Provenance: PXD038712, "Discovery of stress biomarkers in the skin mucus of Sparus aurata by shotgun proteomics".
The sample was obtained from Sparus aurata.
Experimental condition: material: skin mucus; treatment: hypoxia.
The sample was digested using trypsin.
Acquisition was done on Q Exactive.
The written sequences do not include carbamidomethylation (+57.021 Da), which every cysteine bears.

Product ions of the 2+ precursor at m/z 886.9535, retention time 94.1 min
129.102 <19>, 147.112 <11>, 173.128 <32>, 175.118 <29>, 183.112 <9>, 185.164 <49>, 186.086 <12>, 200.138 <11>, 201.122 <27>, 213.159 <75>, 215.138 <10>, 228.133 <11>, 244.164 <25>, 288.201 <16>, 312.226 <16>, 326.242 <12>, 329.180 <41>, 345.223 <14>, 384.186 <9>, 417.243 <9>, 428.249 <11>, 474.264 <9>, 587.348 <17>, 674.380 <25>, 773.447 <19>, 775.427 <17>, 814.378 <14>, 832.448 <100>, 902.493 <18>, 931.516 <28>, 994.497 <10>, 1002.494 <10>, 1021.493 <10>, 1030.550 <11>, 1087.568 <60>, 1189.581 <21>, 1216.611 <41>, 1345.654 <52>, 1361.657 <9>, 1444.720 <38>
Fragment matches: 175.118 (y1), 345.223 (y3), 474.264 (y4), 587.348 (y5), 773.447 (y7), 902.493 (y8), 1030.550 (y9), 1087.568 (y10), 1216.611 (y11), 1345.654 (y12), 1444.720 (y13), 201.122 (b2), 329.180 (b3), 428.249 (b4), 183.112 (b2-H2O), 173.128 (a2), 185.164 (internal-VL-CO), 186.086 (internal-GQ), 200.138 (internal-QV-CO), 213.159 (internal-VL), 228.133 (internal-QV)
Possible peptides:
1. SLQVEEGQESVLEAVR [0.99]
Calculated monoisotopic mass: 1771.8952 Da
Precursor mass error: -1.6 ppm
Matched intensity: 61%
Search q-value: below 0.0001
Protein match: Guanine nucleotide-binding protein-like 3 (GNL3, A0A671W0K7)
Residues whose order the peaks leave open: S1-L2, S10-V11, A14-V15